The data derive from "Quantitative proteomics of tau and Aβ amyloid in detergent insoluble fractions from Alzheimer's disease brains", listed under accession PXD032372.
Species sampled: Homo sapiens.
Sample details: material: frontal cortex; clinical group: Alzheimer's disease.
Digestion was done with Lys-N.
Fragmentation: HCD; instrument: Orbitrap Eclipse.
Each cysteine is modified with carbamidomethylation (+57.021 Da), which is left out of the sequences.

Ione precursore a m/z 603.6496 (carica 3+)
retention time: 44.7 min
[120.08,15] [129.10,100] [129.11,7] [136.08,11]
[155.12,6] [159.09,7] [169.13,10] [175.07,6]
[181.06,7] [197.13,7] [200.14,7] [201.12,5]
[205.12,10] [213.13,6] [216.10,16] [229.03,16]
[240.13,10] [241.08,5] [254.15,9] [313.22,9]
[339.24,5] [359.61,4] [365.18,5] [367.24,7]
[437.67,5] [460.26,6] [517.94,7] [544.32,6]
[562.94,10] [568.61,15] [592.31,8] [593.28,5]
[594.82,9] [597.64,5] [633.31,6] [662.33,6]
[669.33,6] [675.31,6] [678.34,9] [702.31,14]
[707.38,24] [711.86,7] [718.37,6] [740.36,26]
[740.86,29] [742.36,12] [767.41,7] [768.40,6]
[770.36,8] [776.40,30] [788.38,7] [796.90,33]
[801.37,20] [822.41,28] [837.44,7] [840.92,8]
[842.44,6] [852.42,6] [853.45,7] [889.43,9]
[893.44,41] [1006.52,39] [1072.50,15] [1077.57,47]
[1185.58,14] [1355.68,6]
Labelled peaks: 633.31 y5, 770.36 y6 +H, 1072.50 y9 +TSN, 1185.58 y10 +L, 593.28 y10++, 1355.68 y12 +GI, 678.34 y12++, 776.40 y14++ +PV, 517.94 y14+++, 840.92 y15++ +E, 767.41 b14++, 669.33 y12-H2O++, 240.13 b2-H2O, 597.64 parent-H2O+++, 129.11 immonium R, 159.09 immonium W
Interpretation: KEPVGILTSNHRNSWA
Conf.: very strong, 99%
Mods: none
Elemental formula: C79H125N25O24
Calculated mass: 1807.9329 Da
Precursor mass error: -3.3 ppm
Explained intensity: 17%
Precursor neutral mass: 1807.927 Da
Probably mixed in: KALADYIRQQ/2 at m/z 603.34, with 200.14 b2, 313.22 b3, 544.32 y4, 707.38 y5, 822.41 y6, 893.44 y7, 1006.52 y8, 1077.57 y9